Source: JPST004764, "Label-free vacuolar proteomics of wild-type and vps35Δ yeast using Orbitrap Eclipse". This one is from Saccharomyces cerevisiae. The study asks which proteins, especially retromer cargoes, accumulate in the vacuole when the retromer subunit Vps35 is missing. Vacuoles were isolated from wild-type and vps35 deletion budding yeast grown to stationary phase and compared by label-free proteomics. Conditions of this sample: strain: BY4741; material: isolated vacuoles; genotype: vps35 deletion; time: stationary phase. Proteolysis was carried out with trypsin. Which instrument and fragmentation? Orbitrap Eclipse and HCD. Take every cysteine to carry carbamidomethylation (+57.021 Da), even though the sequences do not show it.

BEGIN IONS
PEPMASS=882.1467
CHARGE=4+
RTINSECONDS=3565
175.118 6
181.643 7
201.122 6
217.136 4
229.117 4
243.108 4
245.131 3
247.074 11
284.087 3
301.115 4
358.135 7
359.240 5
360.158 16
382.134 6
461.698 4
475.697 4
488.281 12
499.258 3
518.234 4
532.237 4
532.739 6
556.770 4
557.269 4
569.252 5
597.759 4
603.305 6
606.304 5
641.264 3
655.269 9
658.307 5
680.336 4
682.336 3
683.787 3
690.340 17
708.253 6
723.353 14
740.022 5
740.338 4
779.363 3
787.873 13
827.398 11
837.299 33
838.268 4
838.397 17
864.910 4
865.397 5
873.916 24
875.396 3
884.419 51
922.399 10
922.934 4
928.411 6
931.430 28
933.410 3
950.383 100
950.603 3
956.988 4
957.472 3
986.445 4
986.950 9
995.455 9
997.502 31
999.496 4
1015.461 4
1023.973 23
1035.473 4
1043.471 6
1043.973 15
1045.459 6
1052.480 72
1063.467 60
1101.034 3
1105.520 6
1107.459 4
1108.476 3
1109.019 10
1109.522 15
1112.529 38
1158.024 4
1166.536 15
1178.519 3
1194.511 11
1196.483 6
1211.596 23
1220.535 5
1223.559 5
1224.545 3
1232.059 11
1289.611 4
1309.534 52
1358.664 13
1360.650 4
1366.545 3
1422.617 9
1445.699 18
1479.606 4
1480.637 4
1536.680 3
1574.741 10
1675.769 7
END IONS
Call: DEHPGGDEIIMDLGGQDATESFVDIGHSDEALR 99%
Precursor mass error: -1.7 ppm; Matched intensity: 85%; Backbone bonds with an ion: 26 of 32; Organism: Saccharomyces cerevisiae; Observed mass: 3524.558 Da; Order taken from the database: D1-H3, P4-D7, A31-L32
What each peak is: 175.118: y1+, 201.122: internal DL-CO, 217.136: internal IM-CO, 229.117: internal DL, 243.108: internal GGQ, 245.131: internal IM, 247.074: internal MD, 301.115: internal GQD, 358.135: internal GGQD, 359.240: y3+, 360.158: internal IMD, 382.134: b3+, 475.697: b9++, 488.281: y4+, 499.258: y9++, 532.237: b10++, 556.770: y10++, 557.269: y10++ M+1, 569.252: internal PGGDEI, 597.759: b11++, 603.305: y5+, 606.304: y11++, 655.269: b12++, 690.340: y6+, 708.253: b7+, 723.353: y13++, 779.363: y14-NH3++, 787.873: y14++, 827.398: y7+, 837.299: b8+, 838.397: y15++, 864.910: y16-H2O++, 865.397: y16-NH3++, 873.916: y16++, 884.419: y8+, 931.430: y17++, 950.383: b9+, 986.445: y18-H2O++, 986.950: y18-NH3++, 995.455: y18++, 997.502: y9+, 1015.461: y19-NH3++, 1023.973: y19++, 1035.473: a10+, 1043.471: y20-H2O++, 1043.973: y20-NH3++, 1045.459: b10-H2O+, 1052.480: y20++, 1063.467: b10+, 1109.019: y21++, 1109.522: y21++ M+1, 1112.529: y10+, 1158.024: y22-NH3++, 1166.536: y22++, 1194.511: b11+, 1211.596: y11+, 1232.059: y23++, 1309.534: b12+, 1358.664: y12+, 1422.617: b13+, 1445.699: y13+, 1574.741: y14+